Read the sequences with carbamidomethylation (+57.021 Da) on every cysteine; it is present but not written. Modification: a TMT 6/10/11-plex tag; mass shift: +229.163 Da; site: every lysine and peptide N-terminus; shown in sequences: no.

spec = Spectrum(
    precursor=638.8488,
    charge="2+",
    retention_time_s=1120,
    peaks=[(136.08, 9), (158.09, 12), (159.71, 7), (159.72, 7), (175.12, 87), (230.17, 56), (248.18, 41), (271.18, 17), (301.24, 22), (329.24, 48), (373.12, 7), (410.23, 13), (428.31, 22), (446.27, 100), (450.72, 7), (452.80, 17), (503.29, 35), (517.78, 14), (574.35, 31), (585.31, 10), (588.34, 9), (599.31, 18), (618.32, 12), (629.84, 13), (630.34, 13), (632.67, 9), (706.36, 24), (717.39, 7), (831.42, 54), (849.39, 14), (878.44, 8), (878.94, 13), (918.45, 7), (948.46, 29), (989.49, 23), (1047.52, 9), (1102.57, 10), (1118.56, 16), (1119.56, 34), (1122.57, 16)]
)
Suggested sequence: VVCQDSAIR (confidence 99%)
Calculated monoisotopic mass: 1275.6808 Da | Mass error: +1.8 ppm | Intensity explained: 59% | Neutral mass: 1275.683 Da
Marked peaks: y1 at 175.12, y4 at 446.27, y7 at 849.39, y8 at 948.46, b1 at 329.24, b2 at 428.31, b3 at 588.34, b5 at 831.42, b6 at 918.45, b7 at 989.49, b8 at 1102.57, y1-NH3 at 158.09, y2-NH3 at 271.18, a1 at 301.24, precursor-H2O²⁺ at 629.84, precursor-NH3²⁺ at 630.34, intact tag at 230.17

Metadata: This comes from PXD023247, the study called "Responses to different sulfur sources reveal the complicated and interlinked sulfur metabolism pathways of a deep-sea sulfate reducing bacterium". Taxonomy: Oceanidesulfovibrio marinus. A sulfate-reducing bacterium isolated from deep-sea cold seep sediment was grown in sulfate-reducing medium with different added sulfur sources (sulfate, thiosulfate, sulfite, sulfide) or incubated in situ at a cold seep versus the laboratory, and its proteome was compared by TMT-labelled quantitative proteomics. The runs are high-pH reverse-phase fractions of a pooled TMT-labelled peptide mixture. Sample details: run type: fraction series; strain: CS1; material: cells. The peptides come from proteins digested with trypsin. Instrument: Q Exactive Plus, HCD.